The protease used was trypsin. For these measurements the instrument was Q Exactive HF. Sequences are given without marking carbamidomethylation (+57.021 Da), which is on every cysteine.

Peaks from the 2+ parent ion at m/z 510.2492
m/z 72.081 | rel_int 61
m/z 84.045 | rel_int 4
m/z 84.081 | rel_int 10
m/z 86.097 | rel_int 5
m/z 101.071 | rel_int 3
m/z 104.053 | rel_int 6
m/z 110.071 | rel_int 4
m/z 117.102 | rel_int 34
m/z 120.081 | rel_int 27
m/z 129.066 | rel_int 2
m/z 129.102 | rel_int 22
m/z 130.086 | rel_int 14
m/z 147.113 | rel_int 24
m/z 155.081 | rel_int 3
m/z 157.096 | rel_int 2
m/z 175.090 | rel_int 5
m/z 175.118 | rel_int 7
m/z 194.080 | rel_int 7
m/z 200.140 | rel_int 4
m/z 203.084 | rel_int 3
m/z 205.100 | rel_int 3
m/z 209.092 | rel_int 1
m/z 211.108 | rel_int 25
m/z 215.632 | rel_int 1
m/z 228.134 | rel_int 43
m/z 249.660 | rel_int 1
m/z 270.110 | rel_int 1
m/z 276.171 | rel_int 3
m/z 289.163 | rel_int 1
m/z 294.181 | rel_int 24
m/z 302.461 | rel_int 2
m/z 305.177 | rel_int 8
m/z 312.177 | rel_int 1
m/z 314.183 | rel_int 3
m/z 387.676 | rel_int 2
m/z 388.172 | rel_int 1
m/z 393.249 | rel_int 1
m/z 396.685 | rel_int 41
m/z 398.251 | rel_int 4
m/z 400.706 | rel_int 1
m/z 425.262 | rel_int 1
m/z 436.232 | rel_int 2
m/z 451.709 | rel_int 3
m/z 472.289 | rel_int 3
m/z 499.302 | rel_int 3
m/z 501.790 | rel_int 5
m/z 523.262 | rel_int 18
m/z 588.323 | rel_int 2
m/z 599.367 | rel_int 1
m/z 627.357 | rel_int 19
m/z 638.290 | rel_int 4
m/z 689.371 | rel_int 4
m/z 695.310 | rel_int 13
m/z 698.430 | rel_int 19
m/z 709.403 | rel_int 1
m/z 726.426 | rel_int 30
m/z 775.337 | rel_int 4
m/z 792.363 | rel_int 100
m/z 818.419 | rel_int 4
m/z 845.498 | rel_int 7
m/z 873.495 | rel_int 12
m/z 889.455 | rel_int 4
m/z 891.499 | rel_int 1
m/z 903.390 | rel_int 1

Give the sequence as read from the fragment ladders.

Precursor neutral mass is 1018.484 Da (m/z 510.2492, charge state 2+).

Series: y; read from: C-terminus; start: water plus a proton (19.018):
y1 175.118: +156.100 = R
y2 289.163: +114.045 = N
y3 436.232: +147.069 = F
y4 523.262: +87.030 = S
y5 638.290: +115.028 = D
y6 695.310: +57.020 = G
y7 792.363: +97.053 = P
From the end of the y ladder to the whole peptide (MH+): 227.13 = a gap that could be A + R, or L/I + N, or Q + V

These steps get as far as <227.13>PGDSFNR, leaving the gaps open.

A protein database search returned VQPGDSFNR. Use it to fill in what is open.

227.13 Da is VQ, whose residues add up to 227.127.
Peptide mass: 1018.483 Da (calculated).

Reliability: very strong, 99%
Assigned peaks: 792.363 y7+; 72.081 immonium V; 228.134 b2+; 396.685 y7++; 120.081 immonium F; 211.108 b2-NH3+; 523.262 y4+; 695.310 y6+; 175.118 y1+; 200.140 a2+; 775.337 y7-NH3+; 638.290 y5+; 84.045 immonium Q-NH3; 101.071 immonium Q; 451.709 y8-H2O++; 155.081 int(PG); 436.232 y3+; 387.676 y7-H2O++; 289.163 y2+; 388.172 y7-NH3++; 903.390 y8-NH3+; 270.110 int(PGD)
Probably mixed in: RLQTQVFK (2+, m/z 510.30): 147.113 y1+; 294.181 y2+; 393.249 y3+; 398.251 b3+; 499.302 b4+; 627.357 b5+; 726.426 b6+; 873.495 b7+